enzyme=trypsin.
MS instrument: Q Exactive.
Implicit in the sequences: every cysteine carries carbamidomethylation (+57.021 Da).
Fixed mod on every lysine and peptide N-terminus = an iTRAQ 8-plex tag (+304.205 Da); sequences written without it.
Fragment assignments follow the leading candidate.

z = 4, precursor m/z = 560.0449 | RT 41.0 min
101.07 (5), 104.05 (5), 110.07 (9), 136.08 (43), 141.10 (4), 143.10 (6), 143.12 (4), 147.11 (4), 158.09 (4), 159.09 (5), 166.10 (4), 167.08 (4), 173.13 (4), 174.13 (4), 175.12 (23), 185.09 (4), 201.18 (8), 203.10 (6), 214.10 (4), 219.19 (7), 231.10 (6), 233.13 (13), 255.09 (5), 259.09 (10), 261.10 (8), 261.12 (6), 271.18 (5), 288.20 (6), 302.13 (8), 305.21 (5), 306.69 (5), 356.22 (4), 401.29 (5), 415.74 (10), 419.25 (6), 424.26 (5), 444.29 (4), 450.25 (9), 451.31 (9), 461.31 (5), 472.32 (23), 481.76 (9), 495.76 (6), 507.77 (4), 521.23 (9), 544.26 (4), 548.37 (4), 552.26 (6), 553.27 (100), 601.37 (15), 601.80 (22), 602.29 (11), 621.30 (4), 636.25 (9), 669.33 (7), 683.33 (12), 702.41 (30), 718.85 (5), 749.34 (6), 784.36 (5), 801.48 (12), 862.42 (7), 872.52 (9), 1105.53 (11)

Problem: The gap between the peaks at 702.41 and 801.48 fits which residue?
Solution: With a residue mass of 99.07, valine (V) matches the gap of 99.07.

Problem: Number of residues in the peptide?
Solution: Residue count: 17.

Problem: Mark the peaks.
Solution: {"175.12": "y1", "288.20": "y2", "401.29": "y3", "472.32": "y4", "601.37": "y5", "702.41": "y6", "801.48": "y7", "872.52": "y8", "461.31": "b1", "415.74": "b5++", "495.76": "b6++", "1105.53": "b7", "553.27": "b7++", "601.80": "b8++", "683.33": "b9++", "718.85": "b10++", "158.09": "y1-NH3", "271.18": "y2-NH3", "544.26": "b7-H2O++", "167.08": "internal PS-H2O", "185.09": "internal PS", "203.10": "internal TE-CO", "231.10": "internal TE", "233.13": "internal PY-CO", "261.12": "internal PY", "302.13": "internal TEA", "136.08": "imm Y"}

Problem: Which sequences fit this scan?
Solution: RPSANCDPYAVTEALIR
How sure: 98%